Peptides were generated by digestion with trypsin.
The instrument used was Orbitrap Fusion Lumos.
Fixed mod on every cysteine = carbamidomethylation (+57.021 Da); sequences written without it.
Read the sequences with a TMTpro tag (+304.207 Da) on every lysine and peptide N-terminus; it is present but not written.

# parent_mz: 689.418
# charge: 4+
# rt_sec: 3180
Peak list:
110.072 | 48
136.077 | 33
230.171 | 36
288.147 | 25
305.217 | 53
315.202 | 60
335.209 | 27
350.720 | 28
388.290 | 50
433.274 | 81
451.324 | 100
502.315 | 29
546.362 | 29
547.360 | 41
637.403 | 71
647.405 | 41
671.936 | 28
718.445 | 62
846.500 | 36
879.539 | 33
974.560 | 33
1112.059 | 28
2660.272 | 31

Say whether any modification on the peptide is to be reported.
No.

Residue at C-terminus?
Lysine (K).

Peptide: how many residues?
Its length is 15 residues.

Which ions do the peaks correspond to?
305.22 is cleaved tag | 433.27 is b(1) | 451.32 is y(1) | 546.36 is b(2) | 637.40 is y(2) | 647.41 is b(3) | 718.45 is b(4) | 846.50 is b(5) | 879.54 is y(4) | 974.56 is b(6)

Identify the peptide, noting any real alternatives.
QITAQQINKLEELWK (99%)

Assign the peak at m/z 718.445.
Ion b(4) is the peak at m/z 718.445: the first 4 residues (QITA), charge 1+.

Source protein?
Regulator of nonsense transcripts 1 (Upf1, Q9EPU0), residues 251 to 265.

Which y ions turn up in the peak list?
y1, y2 and y4.

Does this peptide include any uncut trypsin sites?
1 found, after K9.